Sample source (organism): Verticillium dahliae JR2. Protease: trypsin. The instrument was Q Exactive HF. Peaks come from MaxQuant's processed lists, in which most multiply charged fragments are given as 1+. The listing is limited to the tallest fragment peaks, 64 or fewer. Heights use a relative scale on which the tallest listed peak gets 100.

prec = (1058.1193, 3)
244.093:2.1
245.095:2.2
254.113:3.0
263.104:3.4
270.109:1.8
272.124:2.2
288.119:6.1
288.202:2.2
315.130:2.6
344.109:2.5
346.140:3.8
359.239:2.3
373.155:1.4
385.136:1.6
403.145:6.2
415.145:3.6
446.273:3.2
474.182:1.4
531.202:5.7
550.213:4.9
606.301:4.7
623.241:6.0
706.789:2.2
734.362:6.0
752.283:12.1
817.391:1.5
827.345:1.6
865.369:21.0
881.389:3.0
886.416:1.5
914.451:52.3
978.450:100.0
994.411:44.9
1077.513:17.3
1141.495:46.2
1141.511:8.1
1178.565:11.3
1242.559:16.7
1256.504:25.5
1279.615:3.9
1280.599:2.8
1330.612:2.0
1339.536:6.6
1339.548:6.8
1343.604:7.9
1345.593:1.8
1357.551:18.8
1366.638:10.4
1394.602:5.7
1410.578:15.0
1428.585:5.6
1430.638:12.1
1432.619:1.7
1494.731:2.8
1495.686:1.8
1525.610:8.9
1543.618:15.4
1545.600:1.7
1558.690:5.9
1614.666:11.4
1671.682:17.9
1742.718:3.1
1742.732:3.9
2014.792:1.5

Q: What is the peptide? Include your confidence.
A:
1. [Acetyl]-ADDAAHELEFDTADAGASTTYPM[Oxidation]QC[Carbamidomethyl]SALR (99%)

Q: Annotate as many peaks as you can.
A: 288.202 is y(2) | 359.239 is y(3) | 446.273 is y(4) | 606.301 is y(5) | 734.362 is y(6) | 881.389 is y(7) | 978.450 is y(8) | 1141.511 is y(9) | 1242.559 is y(10) | 1343.604 is y(11) | 1430.638 is y(12) | 1558.690 is y(14) | 344.109 is b(3) | 415.145 is b(4) | 623.241 is b(6) | 752.283 is b(7) | 865.369 is b(8) | 994.411 is b(9) | 1256.504 is b(11) | 1357.551 is b(12) | 1428.585 is b(13) | 1543.618 is b(14) | 1614.666 is b(15) | 1671.682 is b(16) | 1742.718 is b(17) | 914.451 is y(8)-CH4SO | 1077.513 is y(9)-CH4SO | 1178.565 is y(10)-CH4SO | 1279.615 is y(11)-CH4SO | 1366.638 is y(12)-CH4SO | 1339.548 is b(12)-H2O | 1410.578 is b(13)-H2O | 1525.610 is b(14)-H2O | 244.093 is DAG internal | 245.095 is PM[Oxidation] internal | 263.104 is FD internal | 270.109 is DTA-H2O internal | 288.119 is DTA internal | 315.130 is ADAG internal | 373.155 is PM[Oxidation]Q internal | 403.145 is DTAD internal

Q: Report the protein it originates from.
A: Eukaryotic translation initiation factor 5A (BJF96_g2494, A0A2J8CAU8), residues 2 to 30.